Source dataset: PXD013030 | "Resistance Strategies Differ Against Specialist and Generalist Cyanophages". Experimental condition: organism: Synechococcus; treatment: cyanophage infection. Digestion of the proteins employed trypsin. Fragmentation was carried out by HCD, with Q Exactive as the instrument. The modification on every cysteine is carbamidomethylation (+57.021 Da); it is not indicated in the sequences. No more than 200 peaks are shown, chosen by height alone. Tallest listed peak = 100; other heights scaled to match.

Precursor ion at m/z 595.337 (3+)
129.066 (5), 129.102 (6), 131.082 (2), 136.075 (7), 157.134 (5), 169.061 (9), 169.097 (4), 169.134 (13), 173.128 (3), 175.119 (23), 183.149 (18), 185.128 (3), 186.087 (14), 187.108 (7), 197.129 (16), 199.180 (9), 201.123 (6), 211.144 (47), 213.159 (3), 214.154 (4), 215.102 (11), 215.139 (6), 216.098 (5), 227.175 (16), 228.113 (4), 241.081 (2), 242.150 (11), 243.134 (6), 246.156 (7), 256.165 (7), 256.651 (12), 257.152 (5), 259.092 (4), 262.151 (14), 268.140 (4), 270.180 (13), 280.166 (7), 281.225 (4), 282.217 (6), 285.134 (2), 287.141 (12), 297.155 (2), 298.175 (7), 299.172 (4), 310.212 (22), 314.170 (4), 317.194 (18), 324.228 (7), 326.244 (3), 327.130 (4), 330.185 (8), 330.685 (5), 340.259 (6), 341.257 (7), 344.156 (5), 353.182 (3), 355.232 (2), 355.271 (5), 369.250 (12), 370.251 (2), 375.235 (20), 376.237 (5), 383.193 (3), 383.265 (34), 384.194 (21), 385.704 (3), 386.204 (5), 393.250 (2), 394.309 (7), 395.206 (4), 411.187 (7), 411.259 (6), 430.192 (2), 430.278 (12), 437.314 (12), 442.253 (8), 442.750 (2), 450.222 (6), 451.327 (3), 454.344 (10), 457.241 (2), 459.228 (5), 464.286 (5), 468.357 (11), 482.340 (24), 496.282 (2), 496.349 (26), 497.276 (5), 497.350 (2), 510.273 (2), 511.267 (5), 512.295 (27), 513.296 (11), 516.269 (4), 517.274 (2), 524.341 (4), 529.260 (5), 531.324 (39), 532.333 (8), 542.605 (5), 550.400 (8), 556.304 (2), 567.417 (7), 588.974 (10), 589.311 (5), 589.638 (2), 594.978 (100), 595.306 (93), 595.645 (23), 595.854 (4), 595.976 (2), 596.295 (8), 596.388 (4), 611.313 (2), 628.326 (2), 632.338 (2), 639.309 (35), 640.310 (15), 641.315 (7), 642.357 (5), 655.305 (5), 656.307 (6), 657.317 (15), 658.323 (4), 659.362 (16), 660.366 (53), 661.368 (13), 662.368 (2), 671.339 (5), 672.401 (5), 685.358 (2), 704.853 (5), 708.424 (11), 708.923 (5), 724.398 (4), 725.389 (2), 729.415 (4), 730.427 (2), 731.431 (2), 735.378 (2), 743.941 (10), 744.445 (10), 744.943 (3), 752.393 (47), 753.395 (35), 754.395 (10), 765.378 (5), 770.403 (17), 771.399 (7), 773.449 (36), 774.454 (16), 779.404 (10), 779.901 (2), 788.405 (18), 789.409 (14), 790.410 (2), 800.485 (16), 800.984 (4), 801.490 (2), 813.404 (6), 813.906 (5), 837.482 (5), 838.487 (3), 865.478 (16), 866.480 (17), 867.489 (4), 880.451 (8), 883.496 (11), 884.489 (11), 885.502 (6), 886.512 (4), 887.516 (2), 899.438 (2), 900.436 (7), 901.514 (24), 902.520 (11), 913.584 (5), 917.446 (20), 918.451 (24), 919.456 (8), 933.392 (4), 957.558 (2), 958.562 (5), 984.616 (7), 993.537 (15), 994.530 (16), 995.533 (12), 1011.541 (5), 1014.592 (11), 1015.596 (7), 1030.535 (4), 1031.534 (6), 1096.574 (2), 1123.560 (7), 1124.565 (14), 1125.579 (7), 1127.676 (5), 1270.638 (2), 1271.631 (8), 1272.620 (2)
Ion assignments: y1 (175.12), y2 (246.16), y3 (317.19), y4 (430.28), y5 (531.32), y6 (660.37), y7 (773.45), y8 (901.51), y9 (1014.59), y10 (1127.68), b2 (215.10), b3 (314.17), b5 (529.26), b6 (657.32), b7 (770.40), b9 (1011.54), y6-H2O (642.36), y8-H2O 2+ (442.25), b4-H2O (383.19), b6-H2O (639.31), b7-H2O (752.39), b8-H2O (865.48), b9-H2O (993.54), a2 (187.11), internal LAA (256.17), internal SQQ (344.16), internal QLL (355.23), internal DVSQ (430.19), internal SQQL (457.24), y8-H2O 2+ 13C (442.75), y5 13C (532.33), b6-H2O 13C (640.31), b6-H2O 13C2 (641.32), b6 13C (658.32), y6 13C (661.37), y6 13C2 (662.37), b7-H2O 13C (753.40), b7-H2O 13C2 (754.40), b7 13C (771.40), y7 13C (774.45), b8-H2O 13C (866.48), b8-H2O 13C2 (867.49), y8 13C (902.52), y9 13C (1015.60)
Possible sequences:
- VDVSQQLLQLETLAAR: very strong
PTMs: none
Formula: C77H134N22O26
Calculated mass: 1782.9840 Da
Intensity explained: 31%
Backbone bonds with an ion: 13 of 15
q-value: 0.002
Observed mass: 1782.989 Da
Cleavage: one end was not made by the enzyme
Order not shown by the fragments: V1-D2, S4-Q5